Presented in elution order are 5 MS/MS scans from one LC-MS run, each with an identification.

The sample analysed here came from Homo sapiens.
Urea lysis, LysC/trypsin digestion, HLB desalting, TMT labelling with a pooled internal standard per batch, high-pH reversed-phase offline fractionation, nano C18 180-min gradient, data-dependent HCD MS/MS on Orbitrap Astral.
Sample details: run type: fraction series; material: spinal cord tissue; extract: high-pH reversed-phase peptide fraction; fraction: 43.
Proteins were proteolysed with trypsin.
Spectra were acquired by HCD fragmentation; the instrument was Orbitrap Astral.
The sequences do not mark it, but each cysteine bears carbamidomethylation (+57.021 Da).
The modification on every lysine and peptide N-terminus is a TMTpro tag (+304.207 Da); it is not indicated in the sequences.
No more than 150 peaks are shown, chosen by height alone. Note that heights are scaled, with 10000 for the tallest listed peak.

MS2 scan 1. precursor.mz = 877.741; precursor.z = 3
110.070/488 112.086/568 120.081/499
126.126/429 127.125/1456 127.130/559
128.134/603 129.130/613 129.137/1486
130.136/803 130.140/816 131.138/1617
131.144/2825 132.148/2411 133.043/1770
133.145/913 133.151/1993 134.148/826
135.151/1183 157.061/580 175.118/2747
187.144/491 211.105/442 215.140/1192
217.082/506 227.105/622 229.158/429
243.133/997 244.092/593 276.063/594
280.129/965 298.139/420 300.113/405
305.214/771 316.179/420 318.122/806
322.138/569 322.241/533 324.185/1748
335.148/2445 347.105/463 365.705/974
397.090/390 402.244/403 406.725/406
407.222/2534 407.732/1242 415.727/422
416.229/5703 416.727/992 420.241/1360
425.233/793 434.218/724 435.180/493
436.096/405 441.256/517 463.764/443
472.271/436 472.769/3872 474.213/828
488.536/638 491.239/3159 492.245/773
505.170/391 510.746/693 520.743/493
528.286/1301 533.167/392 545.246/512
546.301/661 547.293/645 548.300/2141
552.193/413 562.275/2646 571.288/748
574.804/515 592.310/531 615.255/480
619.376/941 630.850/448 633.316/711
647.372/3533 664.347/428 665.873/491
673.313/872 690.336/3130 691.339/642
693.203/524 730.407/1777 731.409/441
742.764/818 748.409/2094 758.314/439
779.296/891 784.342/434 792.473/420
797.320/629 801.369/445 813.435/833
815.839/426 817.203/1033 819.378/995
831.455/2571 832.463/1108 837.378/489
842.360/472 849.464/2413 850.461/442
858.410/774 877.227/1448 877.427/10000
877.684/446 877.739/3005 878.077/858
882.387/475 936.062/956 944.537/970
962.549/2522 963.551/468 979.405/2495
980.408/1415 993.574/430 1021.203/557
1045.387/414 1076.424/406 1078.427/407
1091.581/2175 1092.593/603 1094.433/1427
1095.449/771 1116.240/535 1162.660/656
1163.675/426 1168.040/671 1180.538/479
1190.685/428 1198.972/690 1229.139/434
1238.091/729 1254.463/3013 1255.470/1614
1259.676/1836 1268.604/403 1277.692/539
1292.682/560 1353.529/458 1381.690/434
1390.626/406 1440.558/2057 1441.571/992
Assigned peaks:
- 175.12: y1 +R
- 335.15: y2 +C
- 434.22: y3 +V
- 491.24: y4 +G
- 562.28: y5 +A
- 633.32: y6 +A
- 690.34: y7 +G
- 819.38: y8 +E
- 979.41: y9 +C
- 1094.43: y10 +D
- 1254.46: y11 +C
- 1353.53: y12 +V
- 1440.56: y13 +S
- 420.24: b1 +D
- 548.30: b2 +Q
- 647.37: b3 +V
- 748.41: b4 +T
- 849.46: b5 +T
- 962.55: b6 +L
- 1091.58: b7 +E
- 1277.69: b9 +VS
- 318.12: y2-NH3
- 474.21: y4-NH3
- 545.25: y5-NH3
- 673.31: y7-NH3
- 801.37: y8-H2O
- 1076.42: y10-H2O
- 882.39: y16-H2O++
- 730.41: b4-H2O
- 831.46: b5-H2O
- 944.54: b6-H2O
- 1259.68: b9-H2O
- 619.38: a3
- 187.14: int TL-CO
- 215.14: int TL
- 243.13: int LE
- 276.06: int CD
- 436.10: int CDC
- 112.09: Imm-R-NH3
- 133.04: Imm-C(cam)
- 305.21: cleaved tag
- 126.13: tag reporter
- 127.13: tag reporter
- 127.13: tag reporter
- 128.13: tag reporter
- 129.13: tag reporter
- 129.14: tag reporter
- 130.14: tag reporter
- 130.14: tag reporter
- 131.14: tag reporter
- 131.14: tag reporter
- 132.15: tag reporter
- 133.15: tag reporter
- 133.15: tag reporter
- 134.15: tag reporter
- 135.15: tag reporter
- 492.25: y4 isotope
- 691.34: y7 isotope
- 731.41: b4-H2O isotope
- 832.46: b5-H2O isotope
- 850.46: b5 isotope
- 963.55: b6 isotope
- 980.41: y9 isotope
- 1092.59: b7 isotope
- 1255.47: y11 isotope
- 1441.57: y13 isotope
Candidate: DQVTTLEVSVCDCEGAAGVCR selected as M+1
Est. probability: 0.99
Theoretical neutral mass: 2629.2107 Da; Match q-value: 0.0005; Protein: Cadherin-1 (CDH1, P12830); Taxon: Homo sapiens; Residues whose order the peaks leave open: none

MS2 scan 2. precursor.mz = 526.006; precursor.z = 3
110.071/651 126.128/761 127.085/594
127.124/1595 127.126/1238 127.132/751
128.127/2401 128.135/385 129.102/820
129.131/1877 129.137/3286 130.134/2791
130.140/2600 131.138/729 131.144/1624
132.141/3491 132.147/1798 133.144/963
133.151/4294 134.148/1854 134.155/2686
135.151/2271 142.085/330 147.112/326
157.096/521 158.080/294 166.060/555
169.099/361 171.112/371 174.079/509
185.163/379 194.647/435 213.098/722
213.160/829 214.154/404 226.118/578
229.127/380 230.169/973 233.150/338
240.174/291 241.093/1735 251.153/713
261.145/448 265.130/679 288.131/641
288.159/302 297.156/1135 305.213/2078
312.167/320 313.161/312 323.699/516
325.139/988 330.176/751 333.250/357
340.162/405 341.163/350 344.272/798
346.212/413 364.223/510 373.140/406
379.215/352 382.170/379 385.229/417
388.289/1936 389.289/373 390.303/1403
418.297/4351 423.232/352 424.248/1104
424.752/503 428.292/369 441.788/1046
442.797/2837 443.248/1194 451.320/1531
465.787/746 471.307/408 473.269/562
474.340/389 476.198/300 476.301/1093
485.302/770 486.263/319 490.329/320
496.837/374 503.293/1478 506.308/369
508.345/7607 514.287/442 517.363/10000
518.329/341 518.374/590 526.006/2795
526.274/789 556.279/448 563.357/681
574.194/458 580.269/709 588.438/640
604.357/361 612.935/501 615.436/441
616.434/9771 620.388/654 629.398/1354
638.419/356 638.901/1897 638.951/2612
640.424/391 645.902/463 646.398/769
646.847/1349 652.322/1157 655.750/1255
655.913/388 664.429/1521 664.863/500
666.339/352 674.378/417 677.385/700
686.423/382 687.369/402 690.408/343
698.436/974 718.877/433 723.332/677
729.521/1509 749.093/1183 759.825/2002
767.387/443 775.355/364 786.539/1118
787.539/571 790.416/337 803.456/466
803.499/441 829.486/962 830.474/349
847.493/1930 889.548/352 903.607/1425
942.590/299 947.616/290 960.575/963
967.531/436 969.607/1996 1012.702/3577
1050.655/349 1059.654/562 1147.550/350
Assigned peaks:
- 451.32: y1 +K
- 508.35: y2 +G
- 664.43: y4 +GV
- 847.49: y7 +GS[-18.0106]G
- 424.25: y7++
- 960.58: y8 +L
- 1059.65: y9 +V
- 418.30: b1 +L
- 517.36: b2 +V
- 616.43: b3 +V
- 729.52: b4 +L
- 786.54: b5 +G
- 969.61: b8 +S[-18.0106]GG
- 490.33: y2-H2O
- 829.49: y7-H2O
- 830.47: y7-NH3
- 1050.66: b9-H2O
- 390.30: a1
- 588.44: a3
- 526.01: precursor+++
- 129.10: int GV-CO
- 157.10: int GV
- 171.11: int LG
- 185.16: int VL-CO
- 213.16: int VL
- 241.09: int GS[-18.0106]GG
- 297.16: int LGS[-18.0106]G
- 305.21: cleaved tag
- 126.13: tag reporter
- 127.12: tag reporter
- 127.13: tag reporter
- 127.13: tag reporter
- 128.13: tag reporter
- 128.14: tag reporter
- 129.13: tag reporter
- 129.14: tag reporter
- 130.13: tag reporter
- 130.14: tag reporter
- 131.14: tag reporter
- 131.14: tag reporter
- 132.14: tag reporter
- 132.15: tag reporter
- 133.14: tag reporter
- 133.15: tag reporter
- 134.15: tag reporter
- 134.16: tag reporter
- 135.15: tag reporter
- 424.75: y7++ isotope
- 787.54: b5 isotope
Candidate: LVVLGS[-18.0106]GGVGK
Est. probability: 0.90
Theoretical neutral mass: 1575.0005 Da; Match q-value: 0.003; Residues whose order the peaks leave open: S6-G7

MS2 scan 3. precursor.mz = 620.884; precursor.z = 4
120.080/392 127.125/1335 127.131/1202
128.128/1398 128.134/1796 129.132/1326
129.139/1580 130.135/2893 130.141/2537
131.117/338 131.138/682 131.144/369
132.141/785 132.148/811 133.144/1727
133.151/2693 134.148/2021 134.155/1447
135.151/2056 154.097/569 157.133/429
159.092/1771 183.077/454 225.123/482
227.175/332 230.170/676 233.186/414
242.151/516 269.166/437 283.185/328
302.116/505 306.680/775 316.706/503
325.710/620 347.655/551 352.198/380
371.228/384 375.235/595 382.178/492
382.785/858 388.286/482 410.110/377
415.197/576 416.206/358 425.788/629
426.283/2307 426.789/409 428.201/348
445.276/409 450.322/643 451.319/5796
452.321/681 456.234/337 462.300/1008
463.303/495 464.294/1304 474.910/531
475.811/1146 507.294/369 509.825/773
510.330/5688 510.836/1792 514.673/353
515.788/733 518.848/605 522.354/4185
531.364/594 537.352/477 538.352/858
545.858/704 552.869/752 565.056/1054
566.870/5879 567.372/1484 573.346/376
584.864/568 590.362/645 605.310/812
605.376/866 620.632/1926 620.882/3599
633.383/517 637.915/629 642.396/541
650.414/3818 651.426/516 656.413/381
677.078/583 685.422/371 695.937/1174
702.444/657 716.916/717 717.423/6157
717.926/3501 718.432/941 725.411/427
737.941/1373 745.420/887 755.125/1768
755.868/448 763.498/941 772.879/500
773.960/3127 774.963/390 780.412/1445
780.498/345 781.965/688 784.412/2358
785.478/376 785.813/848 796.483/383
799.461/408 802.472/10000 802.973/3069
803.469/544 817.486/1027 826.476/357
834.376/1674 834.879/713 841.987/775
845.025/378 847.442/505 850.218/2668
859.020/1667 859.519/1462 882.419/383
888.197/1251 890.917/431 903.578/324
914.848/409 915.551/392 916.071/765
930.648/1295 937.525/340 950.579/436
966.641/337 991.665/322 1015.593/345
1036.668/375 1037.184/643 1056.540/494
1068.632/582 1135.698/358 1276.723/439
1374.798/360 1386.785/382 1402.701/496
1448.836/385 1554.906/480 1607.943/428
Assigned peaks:
- 451.32: y1 +K
- 522.35: y2 +A
- 650.41: y3 +Q
- 325.71: y3++
- 763.50: y4 +I
- 426.28: b2++ +KN
- 510.33: b4++ +PA
- 566.87: b5++ +L
- 717.42: b7++ +WD
- 773.96: b8++ +L
- 802.47: b9++ +G
- 859.02: b10++ +I
- 915.55: b11++ +I
- 633.38: y3-NH3
- 620.63: precursor++++
- 227.18: int II
- 242.15: int IQ
- 415.20: int LWD
- 159.09: Imm-W
- 127.13: tag reporter
- 127.13: tag reporter
- 128.13: tag reporter
- 128.13: tag reporter
- 129.13: tag reporter
- 129.14: tag reporter
- 130.14: tag reporter
- 130.14: tag reporter
- 131.14: tag reporter
- 131.14: tag reporter
- 132.14: tag reporter
- 132.15: tag reporter
- 133.14: tag reporter
- 133.15: tag reporter
- 134.15: tag reporter
- 134.16: tag reporter
- 135.15: tag reporter
- 452.32: y1 isotope
- 510.84: b4++ isotope
- 567.37: b5++ isotope
- 620.88: precursor++++ isotope
- 717.93: b7++ isotope
- 718.43: b7++ 2nd isotope
- 802.97: b9++ isotope
- 803.47: b9++ 2nd isotope
- 859.52: b10++ isotope
Candidate: KNPALWDLGIIQAK selected as M+1
Est. probability: 0.99
Theoretical neutral mass: 2478.5144 Da; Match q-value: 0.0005; Protein: Kinesin-like protein KIF13B (KIF13B, Q9NQT8); Taxon: Homo sapiens; Residues whose order the peaks leave open: K1-N2, P3-A4, W6-D7

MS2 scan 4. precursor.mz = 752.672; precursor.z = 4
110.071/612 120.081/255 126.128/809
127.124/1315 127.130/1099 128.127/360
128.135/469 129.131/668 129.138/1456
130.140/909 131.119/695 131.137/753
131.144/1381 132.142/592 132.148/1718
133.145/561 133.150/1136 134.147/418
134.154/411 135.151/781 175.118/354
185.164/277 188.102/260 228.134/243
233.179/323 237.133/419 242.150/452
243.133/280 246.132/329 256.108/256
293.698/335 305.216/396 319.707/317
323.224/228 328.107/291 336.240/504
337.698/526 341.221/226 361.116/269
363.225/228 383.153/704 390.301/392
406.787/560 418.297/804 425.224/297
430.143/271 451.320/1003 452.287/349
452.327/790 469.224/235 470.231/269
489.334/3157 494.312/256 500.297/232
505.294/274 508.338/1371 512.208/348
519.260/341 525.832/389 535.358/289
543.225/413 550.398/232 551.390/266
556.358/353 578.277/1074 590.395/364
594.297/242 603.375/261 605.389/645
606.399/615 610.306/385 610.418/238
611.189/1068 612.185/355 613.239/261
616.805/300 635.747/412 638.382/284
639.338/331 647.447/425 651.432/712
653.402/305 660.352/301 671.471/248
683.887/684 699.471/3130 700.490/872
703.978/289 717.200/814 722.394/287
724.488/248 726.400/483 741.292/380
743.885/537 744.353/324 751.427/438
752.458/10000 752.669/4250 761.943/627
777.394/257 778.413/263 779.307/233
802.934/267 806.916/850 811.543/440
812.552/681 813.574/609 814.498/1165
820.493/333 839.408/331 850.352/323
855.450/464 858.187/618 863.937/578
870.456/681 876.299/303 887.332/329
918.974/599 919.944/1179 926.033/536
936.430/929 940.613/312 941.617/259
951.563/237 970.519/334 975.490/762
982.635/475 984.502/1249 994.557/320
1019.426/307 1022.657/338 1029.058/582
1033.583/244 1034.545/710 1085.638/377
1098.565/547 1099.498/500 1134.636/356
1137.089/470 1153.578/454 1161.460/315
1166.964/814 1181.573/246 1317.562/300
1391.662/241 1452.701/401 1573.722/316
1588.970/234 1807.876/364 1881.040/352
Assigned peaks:
- 451.32: y1 +K
- 651.43: y3 +TV
- 814.50: y4 +Y
- 951.56: y5 +H
- 726.40: y9++
- 863.94: y11++ +DC
- 984.50: y13++ +IQ
- 418.30: b1 +L
- 489.33: b2 +A
- 699.47: b4 +PL
- 812.55: b5 +I
- 940.61: b6 +Q
- 975.49: y13-H2O++
- 1022.66: b7-NH3
- 390.30: a1
- 671.47: a4
- 452.29: int PLIQ
- 110.07: Imm-H
- 305.22: cleaved tag
- 126.13: tag reporter
- 127.12: tag reporter
- 127.13: tag reporter
- 128.13: tag reporter
- 128.14: tag reporter
- 129.13: tag reporter
- 129.14: tag reporter
- 130.14: tag reporter
- 131.14: tag reporter
- 131.14: tag reporter
- 132.14: tag reporter
- 132.15: tag reporter
- 133.15: tag reporter
- 133.15: tag reporter
- 134.15: tag reporter
- 134.15: tag reporter
- 135.15: tag reporter
- 941.62: b6 isotope
Candidate: LAPLIQVIQDCSHLYHYTVK selected as M+1
Est. probability: 0.99
Theoretical neutral mass: 3005.6658 Da; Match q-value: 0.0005; Protein: Huntingtin-interacting protein 1-related protein (HIP1R, O75146); Taxon: Homo sapiens; Residues whose order the peaks leave open: P3-L4, I8-Q9, D10-C11, S12-Y15, T18-V19

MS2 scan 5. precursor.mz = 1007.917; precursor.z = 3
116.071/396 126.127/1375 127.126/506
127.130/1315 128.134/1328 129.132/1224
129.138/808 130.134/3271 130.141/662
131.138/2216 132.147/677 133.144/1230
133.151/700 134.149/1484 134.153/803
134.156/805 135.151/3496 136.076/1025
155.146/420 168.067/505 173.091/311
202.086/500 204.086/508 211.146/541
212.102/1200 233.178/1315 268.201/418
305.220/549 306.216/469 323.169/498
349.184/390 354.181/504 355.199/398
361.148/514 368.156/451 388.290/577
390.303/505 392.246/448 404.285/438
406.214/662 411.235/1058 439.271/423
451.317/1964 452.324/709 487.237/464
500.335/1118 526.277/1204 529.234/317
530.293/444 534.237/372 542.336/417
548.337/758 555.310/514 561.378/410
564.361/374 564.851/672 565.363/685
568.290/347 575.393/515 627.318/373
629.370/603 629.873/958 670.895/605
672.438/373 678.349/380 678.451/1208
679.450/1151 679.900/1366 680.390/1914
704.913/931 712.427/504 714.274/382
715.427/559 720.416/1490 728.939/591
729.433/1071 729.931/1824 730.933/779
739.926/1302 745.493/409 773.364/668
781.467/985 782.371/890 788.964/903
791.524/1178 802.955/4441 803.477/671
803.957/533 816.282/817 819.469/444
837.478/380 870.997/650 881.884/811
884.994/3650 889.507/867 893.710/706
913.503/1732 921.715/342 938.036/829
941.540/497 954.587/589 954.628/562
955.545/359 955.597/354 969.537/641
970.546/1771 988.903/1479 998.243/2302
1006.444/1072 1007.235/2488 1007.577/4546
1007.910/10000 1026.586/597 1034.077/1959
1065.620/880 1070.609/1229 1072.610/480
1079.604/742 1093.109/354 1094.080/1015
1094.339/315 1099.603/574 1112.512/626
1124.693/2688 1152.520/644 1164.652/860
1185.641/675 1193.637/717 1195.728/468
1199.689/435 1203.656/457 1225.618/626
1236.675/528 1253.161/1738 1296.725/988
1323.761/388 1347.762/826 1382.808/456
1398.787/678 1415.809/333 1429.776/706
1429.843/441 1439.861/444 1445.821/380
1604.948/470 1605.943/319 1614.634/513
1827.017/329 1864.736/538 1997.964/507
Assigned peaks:
- 451.32: y1 +K
- 565.36: y2 +N
- 678.45: y3 +L
- 791.52: y4 +I
- 954.59: y5 +Y
- 1195.73: y7 +LQ
- 1415.81: y9 +YG
- 404.29: b1 +V
- 500.34: b3++ +KY
- 564.85: b4++ +E
- 629.37: b5++ +E
- 679.90: b6++ +T
- 729.43: b7++ +V
- 1604.95: b8 +F
- 802.96: b8++
- 969.54: b11++ +YGL
- 548.34: y2-NH3
- 1065.62: y6-NH3
- 1398.79: y9-NH3
- 670.90: b6-H2O++
- 1439.86: b7-H2O
- 720.42: b7-H2O++
- 136.08: Imm-Y
- 126.13: tag reporter
- 127.13: tag reporter
- 127.13: tag reporter
- 128.13: tag reporter
- 129.13: tag reporter
- 129.14: tag reporter
- 130.13: tag reporter
- 130.14: tag reporter
- 131.14: tag reporter
- 132.15: tag reporter
- 133.14: tag reporter
- 133.15: tag reporter
- 134.15: tag reporter
- 134.15: tag reporter
- 134.16: tag reporter
- 135.15: tag reporter
- 452.32: y1 isotope
- 629.87: b5++ isotope
- 679.45: y3 isotope
- 729.93: b7++ isotope
- 955.60: y5 isotope
- 1605.94: b8 isotope
Candidate: VKYEETVFYGLQYILNK selected as M+2
Est. probability: 0.99
Theoretical neutral mass: 3018.7252 Da; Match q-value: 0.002; Protein: Nicotinamide phosphoribosyltransferase (NAMPT, P43490); Taxon: Homo sapiens; Residues whose order the peaks leave open: K2-Y3, Y9-G10